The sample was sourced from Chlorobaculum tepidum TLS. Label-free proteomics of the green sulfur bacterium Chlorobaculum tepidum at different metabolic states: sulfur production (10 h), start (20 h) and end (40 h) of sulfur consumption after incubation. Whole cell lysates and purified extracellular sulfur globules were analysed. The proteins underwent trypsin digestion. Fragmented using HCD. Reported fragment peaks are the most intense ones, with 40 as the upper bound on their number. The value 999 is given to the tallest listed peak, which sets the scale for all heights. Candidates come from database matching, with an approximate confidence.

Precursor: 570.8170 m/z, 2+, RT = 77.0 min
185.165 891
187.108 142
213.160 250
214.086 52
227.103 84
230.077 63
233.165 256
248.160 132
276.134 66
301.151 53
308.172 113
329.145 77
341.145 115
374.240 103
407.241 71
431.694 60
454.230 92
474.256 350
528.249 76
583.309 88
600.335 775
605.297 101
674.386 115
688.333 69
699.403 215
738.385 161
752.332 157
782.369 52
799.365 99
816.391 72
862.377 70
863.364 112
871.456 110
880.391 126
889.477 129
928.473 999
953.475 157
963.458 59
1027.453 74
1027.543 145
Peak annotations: 374.240: y3 +NLK, 600.335: y5 +PE, 699.403: y6 +V, 871.456: y8 +GD, 928.473: y9 +G, 1027.543: y10 +V, 213.160: b2 +IV, 583.309: y5-NH3, 185.165: a2, 227.103: int PE, 230.077: int GGD, 329.145: int VGGD, 341.145: int PEN, 454.230: int PENL
Peptide candidates:
- IVGGDVPENLK (99%)
Modified residues: none
Explained intensity: 58%
Backbone bonds with an ion: 6 of 10
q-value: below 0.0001
Protein match: Probable chaperone protein ClpB 2 (clpB2, Q8KA87)
Location: 226-236
Protein's organism: Chlorobaculum tepidum
Another precursor seems to contribute: IFQM(+15.99)MPETK (2+, m/z 570.78): 248.160: y2, 474.256: y4, 605.297: y5, 752.332: y6, 880.391: y7, 1027.453: y8